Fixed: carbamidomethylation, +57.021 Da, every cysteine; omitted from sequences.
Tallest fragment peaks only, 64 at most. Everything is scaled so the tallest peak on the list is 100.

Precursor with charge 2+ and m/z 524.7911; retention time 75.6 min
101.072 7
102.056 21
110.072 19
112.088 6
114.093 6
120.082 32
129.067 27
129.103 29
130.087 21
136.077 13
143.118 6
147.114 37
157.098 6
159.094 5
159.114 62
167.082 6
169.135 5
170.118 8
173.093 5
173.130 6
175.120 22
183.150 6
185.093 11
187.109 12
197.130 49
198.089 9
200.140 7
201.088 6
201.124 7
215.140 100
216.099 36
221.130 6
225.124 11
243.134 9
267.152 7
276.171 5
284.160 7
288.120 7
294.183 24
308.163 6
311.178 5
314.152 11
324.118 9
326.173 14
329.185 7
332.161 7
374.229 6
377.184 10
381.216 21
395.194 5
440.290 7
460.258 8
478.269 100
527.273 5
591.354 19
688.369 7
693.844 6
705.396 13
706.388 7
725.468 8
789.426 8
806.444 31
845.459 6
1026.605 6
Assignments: 478.269 is y4, 215.140 is a2, 147.114 is y1, 216.099 is TN internal, 120.082 is imm F, 806.444 is y7, 129.103 is y1-H2O, 294.183 is y2, 102.056 is a1, 381.216 is y3, 130.087 is y1-NH3, 591.354 is y5, 326.173 is b3-H2O, 705.396 is y6, 225.124 is b2-H2O, 314.152 is PSF-H2O internal, 185.093 is PS internal, 243.134 is b2, 198.089 is TN-H2O internal, 460.258 is y4-H2O, 688.369 is y6-NH3, 329.185 is ITN internal, 332.161 is PSF internal, 167.082 is PS-H2O internal, 157.098 is PS-CO internal, 276.171 is y2-H2O
Suggested sequence: EITNLPSFK
Reliability: very strong, 99%
Modifications: none
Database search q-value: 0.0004
Source protein: Mitochondrial 54S ribosomal protein YmL40 (MRPL40, Q5A6S0)
Measured neutral mass: 1047.568 Da
Stretches of unproven order: E1-I2

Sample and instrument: Taxonomy: Candida albicans. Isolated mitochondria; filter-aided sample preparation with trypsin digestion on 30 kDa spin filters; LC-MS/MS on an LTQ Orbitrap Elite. Recorded for this sample: material: isolated mitochondria; extract: FASP trypsin digest. The digestion used trypsin. Instrument: LTQ Orbitrap Elite; fragmentation: HCD.